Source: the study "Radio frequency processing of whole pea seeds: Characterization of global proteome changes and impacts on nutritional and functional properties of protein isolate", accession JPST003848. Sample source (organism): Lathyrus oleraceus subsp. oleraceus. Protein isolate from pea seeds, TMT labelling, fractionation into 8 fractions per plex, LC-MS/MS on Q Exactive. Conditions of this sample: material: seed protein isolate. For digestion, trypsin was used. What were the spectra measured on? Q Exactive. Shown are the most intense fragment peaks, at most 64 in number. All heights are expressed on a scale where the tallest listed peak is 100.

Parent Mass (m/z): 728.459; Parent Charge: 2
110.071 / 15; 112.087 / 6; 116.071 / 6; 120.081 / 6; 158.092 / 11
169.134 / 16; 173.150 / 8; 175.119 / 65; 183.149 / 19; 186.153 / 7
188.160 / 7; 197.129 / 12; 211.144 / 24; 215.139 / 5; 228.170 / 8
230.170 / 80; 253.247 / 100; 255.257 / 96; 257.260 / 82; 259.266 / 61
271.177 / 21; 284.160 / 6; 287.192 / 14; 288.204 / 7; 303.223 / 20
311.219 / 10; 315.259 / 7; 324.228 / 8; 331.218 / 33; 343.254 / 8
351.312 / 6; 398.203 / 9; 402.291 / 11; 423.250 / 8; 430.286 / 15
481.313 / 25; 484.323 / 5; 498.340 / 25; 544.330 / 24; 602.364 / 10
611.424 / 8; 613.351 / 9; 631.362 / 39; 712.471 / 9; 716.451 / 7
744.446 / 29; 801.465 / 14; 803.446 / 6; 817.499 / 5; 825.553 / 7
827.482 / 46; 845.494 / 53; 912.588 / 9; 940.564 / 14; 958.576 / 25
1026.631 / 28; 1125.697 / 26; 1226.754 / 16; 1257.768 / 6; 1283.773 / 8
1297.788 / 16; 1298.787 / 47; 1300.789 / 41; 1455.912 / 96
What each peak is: {"y1 +R": 175.119, "y2 +L": 288.204, "y4 +PI": 498.340, "y5 +L": 611.424, "y6 +T": 712.471, "y7 +L": 825.553, "y8 +S": 912.588, "y9 +N": 1026.631, "y10 +V": 1125.697, "b1 +[+229.1629]-T": 331.218, "b2 +V": 430.286, "b3 +N": 544.330, "b4 +S": 631.362, "b5 +L": 744.446, "b6 +T": 845.494, "b7 +L": 958.576, "y1-NH3": 158.092, "y2-NH3": 271.177, "y4-NH3": 481.313, "b4-H2O": 613.351, "b6-H2O": 827.482, "b7-H2O": 940.564, "a1": 303.223, "a2": 402.291, "a5": 716.451, "a6": 817.499, "precursor": 1455.912, "internal-LPI": 324.228, "imm. R-NH3": 112.087, "whole tag": 230.170}
Rank 1: [+229.1629]-TVNSLTLPILR, probability 99%
Chemical formula: C63[13C]4H119N16[15N]O18
Monoisotopic mass: 1454.9024 Da
Cleavages seen: 9 of 10
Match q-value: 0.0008
Neutral mass: 1454.903 Da
Cleavage: one end was not made by the enzyme
Order not shown by the fragments: P8-I9